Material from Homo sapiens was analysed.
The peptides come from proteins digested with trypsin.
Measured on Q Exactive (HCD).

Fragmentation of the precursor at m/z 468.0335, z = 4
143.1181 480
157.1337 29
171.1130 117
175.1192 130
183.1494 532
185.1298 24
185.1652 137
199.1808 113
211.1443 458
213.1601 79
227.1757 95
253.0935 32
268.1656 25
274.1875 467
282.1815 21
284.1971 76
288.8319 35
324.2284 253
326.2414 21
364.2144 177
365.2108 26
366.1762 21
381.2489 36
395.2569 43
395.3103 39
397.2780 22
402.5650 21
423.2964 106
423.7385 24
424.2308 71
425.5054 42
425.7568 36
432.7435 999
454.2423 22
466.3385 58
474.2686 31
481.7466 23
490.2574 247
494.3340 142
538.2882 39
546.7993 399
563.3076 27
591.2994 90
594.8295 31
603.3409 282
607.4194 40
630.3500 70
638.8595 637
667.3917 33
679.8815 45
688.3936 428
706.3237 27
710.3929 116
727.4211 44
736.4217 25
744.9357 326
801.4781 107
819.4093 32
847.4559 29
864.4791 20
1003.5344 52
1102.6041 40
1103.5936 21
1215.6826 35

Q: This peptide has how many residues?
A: 17 residues long.

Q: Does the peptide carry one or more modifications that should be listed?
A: No, none.

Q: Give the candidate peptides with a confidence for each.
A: GLPLLVALLDHPRAEVR
Conf.: 0.99

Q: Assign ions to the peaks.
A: 143.1181 -> a2 | 157.1337 -> int(AL-CO) | 171.1130 -> b2 | 175.1192 -> y1 | 183.1494 -> int(LP-CO) | 185.1298 -> int(AL) | 185.1652 -> int(LV-CO) | 199.1808 -> int(LL-CO) | 211.1443 -> int(LP) | 213.1601 -> int(LV) | 227.1757 -> int(LL) | 253.0935 -> int(DH) | 268.1656 -> b3 | 274.1875 -> y2 | 284.1971 -> int(LVA) | 288.8319 -> y7³⁺ | 324.2284 -> int(LPL) | 326.2414 -> int(LLV) | 364.2144 -> y6²⁺ | 366.1762 -> int(LDH) | 381.2489 -> b4 | 397.2780 -> int(LLVA) | 402.5650 -> y10³⁺ | 423.2964 -> int(PLLV) | 423.7385 -> y7-H2O²⁺ | 424.2308 -> y7-NH3²⁺ | 425.5054 -> y15⁴⁺ | 425.7568 -> y15⁴⁺+i | 432.7435 -> y7²⁺ | 454.2423 -> int(PRAE) | 466.3385 -> a5 | 474.2686 -> y4 | 481.7466 -> y8-NH3²⁺ | 490.2574 -> y8²⁺ | 494.3340 -> b5 | 538.2882 -> y9-NH3²⁺ | 546.7993 -> y9²⁺ | 594.8295 -> y10-NH3²⁺ | 603.3409 -> y10²⁺ | 607.4194 -> int(PLLVAL) | 630.3500 -> y11-NH3²⁺ | 638.8595 -> y11²⁺ | 679.8815 -> y12-NH3²⁺ | 688.3936 -> y12²⁺ | 710.3929 -> y6-NH3 | 727.4211 -> y6 | 736.4217 -> y13-NH3²⁺ | 744.9357 -> y13²⁺ | 801.4781 -> y14²⁺ | 847.4559 -> y7-NH3 | 864.4791 -> y7